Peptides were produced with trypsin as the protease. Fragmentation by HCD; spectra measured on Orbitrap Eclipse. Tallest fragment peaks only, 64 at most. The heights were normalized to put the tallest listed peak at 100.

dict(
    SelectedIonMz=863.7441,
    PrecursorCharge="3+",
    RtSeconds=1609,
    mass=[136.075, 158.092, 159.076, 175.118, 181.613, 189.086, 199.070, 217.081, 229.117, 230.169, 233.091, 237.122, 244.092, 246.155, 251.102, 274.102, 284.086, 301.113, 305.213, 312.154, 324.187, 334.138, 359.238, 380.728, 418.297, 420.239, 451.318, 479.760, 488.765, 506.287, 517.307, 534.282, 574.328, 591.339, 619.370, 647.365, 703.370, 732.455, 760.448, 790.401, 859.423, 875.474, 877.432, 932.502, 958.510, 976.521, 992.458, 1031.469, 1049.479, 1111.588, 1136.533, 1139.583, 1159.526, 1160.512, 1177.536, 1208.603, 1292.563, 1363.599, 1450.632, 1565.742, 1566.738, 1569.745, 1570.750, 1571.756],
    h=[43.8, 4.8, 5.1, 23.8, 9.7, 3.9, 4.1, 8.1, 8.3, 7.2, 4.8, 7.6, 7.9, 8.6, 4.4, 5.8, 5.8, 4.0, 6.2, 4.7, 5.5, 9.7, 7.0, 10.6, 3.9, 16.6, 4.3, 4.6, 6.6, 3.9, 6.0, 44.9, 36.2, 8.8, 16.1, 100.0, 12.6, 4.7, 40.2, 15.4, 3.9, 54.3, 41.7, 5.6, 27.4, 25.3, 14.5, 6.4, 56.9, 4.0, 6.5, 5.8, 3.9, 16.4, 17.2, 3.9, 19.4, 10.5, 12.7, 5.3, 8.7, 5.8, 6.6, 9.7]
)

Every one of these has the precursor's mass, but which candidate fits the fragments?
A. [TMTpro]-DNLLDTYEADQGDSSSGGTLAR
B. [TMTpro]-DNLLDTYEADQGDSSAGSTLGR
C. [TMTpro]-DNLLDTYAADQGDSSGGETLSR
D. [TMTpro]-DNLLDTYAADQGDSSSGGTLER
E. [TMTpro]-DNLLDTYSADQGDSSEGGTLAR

[TMTpro]-DNLLDTYSADQGDSSEGGTLAR (E). Looking at matched b and y ions, we get 13 for A, 9 for B, 9 for C, 9 for D and 21 for E.

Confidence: 99%
Annotated peaks: b3 = 647.365, y11 = 1049.479, b5 = 875.474, b2 = 534.282, imm Y = 136.075, y9 = 877.432, b4 = 760.448, y6 = 574.328, b6-H2O = 958.510, b6 = 976.521, y1 = 175.118, y13 = 1292.563, y12 = 1177.536, b1 = 420.239, y12-NH3 = 1160.512, a3 = 619.370, y8 = 790.401, y10 = 992.458, y15 = 1450.632, y7 = 703.370, y14 = 1363.599, y2 = 246.155, internal LD = 229.117, internal DT = 217.081, internal DQ = 244.092, y3 = 359.238, y11-H2O = 1031.469, intact tag = 305.213, y5 = 517.307, b7 = 1139.583, internal SAD = 274.102, internal SA = 159.076, y1-NH3 = 158.092, internal YS-H2O = 233.091, a4 = 732.455, internal YS = 251.102, internal DT-H2O = 199.070, internal DQG = 301.113, a7 = 1111.588, b8-H2O = 1208.603, y9-H2O = 859.423, a2 = 506.287, internal DT-CO = 189.086, y12-H2O = 1159.526